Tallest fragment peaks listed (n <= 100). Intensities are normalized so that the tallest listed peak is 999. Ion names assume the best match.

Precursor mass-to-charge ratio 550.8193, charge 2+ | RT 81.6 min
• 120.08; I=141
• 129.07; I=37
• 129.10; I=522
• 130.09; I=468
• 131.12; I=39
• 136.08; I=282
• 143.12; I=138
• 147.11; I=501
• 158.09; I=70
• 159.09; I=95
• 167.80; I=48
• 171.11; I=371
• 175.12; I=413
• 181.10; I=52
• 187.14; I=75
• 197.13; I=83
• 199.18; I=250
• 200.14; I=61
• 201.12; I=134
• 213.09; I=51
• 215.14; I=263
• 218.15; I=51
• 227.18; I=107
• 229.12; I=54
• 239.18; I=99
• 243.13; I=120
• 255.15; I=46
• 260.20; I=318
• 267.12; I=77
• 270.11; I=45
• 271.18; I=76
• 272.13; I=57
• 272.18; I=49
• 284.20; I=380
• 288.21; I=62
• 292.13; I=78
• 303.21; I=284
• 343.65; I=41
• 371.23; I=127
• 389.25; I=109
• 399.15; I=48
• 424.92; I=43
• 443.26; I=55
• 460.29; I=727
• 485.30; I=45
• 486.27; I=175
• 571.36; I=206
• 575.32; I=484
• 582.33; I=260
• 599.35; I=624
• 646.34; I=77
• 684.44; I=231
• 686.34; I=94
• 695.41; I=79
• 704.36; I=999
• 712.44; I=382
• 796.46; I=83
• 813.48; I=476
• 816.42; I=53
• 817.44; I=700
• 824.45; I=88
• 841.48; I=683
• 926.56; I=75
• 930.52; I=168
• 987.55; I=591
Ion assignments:
143.12	a2
158.09	y1-NH3
171.11	b2
175.12	y1
271.18	y2-NH3
284.20	b3
288.21	y2
389.25	y3
443.26	y4-NH3
460.29	y4
575.32	y5
686.34	y6-H2O
704.36	y6
817.44	y7
930.52	y8
987.55	y9
Sequence: IGLIEDATLR, probability 99%
Monoisotopic mass: 1099.6237 Da
Explained intensity: 40%
Bond coverage: 9 of 9
Species: Proteus mirabilis
Precursor neutral mass: 1099.624 Da
Order not shown by the fragments: none

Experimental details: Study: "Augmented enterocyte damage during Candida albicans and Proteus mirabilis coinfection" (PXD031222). The study's record names Candida albicans and Proteus mirabilis HI4320. Sample details: strain: HI4320; medium: KBM cell culture medium; treatment: none (unconditioned medium); time: 5 h. Peptides were generated by digestion with trypsin. Instrument of acquisition: Q Exactive HF.